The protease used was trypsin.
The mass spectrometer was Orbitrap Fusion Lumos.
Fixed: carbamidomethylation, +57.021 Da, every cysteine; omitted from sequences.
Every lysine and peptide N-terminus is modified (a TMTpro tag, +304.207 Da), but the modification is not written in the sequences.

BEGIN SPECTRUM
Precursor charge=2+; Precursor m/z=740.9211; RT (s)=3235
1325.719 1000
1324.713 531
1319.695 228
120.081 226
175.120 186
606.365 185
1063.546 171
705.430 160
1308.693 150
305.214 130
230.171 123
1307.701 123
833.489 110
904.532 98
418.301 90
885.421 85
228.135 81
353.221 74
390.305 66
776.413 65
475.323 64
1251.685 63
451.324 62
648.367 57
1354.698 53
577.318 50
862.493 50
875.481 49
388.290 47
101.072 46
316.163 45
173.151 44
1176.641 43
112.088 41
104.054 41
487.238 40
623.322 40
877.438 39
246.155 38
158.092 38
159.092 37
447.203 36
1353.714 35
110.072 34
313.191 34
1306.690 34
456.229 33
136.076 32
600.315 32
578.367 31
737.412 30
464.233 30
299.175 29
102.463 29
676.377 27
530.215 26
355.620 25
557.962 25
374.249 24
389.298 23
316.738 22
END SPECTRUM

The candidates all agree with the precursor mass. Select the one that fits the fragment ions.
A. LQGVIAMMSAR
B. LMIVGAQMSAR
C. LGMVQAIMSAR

C
Counting the matched b and y ions gives 5 for A, 5 for B and 13 for C.

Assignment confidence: almost certain
Annotated peaks: y1 at 175.120, y2 at 246.155, y4 at 464.233, y5 at 577.318, y7 at 776.413, y8 at 875.481, y10 at 1063.546, b1 at 418.301, b2 at 475.323, b3 at 606.365, b4 at 705.430, b5 at 833.489, b6 at 904.532, y1-NH3 at 158.092, y3-NH3 at 316.163, y4-NH3 at 447.203, a1 at 390.305, a3 at 578.367, VQA internal at 299.175, QAI internal at 313.191, Imm-Q at 101.072, Imm-M at 104.054, Imm-R-NH3 at 112.088, cleaved tag at 305.214